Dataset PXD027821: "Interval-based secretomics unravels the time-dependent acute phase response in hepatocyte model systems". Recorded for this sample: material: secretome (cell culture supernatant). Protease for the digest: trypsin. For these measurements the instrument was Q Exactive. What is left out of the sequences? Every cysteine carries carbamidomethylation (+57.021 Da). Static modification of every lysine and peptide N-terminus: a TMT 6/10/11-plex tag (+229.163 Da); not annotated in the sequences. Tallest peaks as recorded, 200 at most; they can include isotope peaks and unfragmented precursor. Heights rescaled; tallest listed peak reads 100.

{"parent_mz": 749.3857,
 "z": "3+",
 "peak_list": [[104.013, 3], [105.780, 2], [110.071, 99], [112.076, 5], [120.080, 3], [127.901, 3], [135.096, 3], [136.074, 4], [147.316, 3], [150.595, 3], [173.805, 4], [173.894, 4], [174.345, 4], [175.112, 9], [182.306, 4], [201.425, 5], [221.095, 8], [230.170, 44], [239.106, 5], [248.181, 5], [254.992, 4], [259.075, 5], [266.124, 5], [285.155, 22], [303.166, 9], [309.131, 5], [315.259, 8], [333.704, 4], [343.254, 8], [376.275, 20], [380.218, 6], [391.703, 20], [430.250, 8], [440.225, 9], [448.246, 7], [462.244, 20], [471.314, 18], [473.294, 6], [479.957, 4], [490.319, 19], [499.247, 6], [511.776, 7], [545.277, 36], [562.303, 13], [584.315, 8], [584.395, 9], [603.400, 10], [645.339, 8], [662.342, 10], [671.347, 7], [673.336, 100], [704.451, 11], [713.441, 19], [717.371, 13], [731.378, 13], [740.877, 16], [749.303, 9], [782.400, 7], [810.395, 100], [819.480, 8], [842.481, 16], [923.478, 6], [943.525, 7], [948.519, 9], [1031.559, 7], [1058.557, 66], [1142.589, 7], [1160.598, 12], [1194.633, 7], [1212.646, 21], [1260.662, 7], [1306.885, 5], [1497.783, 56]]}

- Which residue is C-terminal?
  Lysine (K).

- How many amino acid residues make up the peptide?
  It has 15 residues.

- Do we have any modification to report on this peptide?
  Yes. Modification entry: oxidation on M9.

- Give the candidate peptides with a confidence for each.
  AEDQHLVEM(ox)EDTLNK - secure

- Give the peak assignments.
  110.071 → imm. H
230.170 → tag ion
266.124 → int(QH)
376.275 → y(1)
430.250 → b(2)
462.244 → b(6)^2
473.294 → y(2)-NH3
490.319 → y(2)
511.776 → b(7)^2
545.277 → b(3)
603.400 → y(3)
645.339 → a(4)
662.342 → y(9)^2
673.336 → b(4)
704.451 → y(4)
782.400 → a(5)
810.395 → b(5)
819.480 → y(5)
923.478 → b(6)
948.519 → y(6)
1031.559 → y(7)-CH4SO
1160.598 → y(8)-CH4SO

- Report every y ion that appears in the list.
  y1, y2, y3, y4, y5, y6 and y9.